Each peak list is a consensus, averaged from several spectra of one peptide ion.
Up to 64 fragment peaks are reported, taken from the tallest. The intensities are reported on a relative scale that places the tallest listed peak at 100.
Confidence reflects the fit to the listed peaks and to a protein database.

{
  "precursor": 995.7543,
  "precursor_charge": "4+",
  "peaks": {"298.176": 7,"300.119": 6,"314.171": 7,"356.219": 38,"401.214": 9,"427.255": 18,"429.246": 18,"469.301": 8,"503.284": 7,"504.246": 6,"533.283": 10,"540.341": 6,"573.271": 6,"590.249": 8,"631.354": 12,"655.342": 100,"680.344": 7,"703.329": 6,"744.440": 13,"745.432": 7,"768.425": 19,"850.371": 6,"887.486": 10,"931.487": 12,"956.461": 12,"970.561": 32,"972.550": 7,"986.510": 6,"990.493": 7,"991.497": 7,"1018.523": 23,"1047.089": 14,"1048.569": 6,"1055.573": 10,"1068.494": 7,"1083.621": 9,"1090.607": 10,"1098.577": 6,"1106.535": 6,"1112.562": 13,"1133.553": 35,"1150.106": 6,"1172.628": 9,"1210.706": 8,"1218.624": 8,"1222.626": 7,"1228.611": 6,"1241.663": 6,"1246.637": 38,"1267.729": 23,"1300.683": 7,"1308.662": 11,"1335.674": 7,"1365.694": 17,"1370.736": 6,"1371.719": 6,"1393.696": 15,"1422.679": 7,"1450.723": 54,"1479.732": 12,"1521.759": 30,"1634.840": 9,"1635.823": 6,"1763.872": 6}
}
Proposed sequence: ITDEMLM(ox)SASETLAQYSPLVLNGEGMVLPELKDIQK
Estimated confidence: high, 90%
Modifications: oxidation on M7; Calculated mass: 3978.9880 Da; Bond coverage: 12 of 35; Species: Escherichia coli
Marked peaks: 970.561 y8 | 1047.089 y19(2+) | 744.440 y6 | 631.354 y5 | 1090.607 y20(2+) | 1083.621 y9 | 590.249 b5 | 745.432 y6 iso1 | 991.497 y27(3+) | 503.284 y4 | 1370.736 y12 | 850.371 b7 | 1371.719 y12 iso1 | 703.329 b6

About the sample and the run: The analysed material came from Escherichia coli. Frag. method: HCD.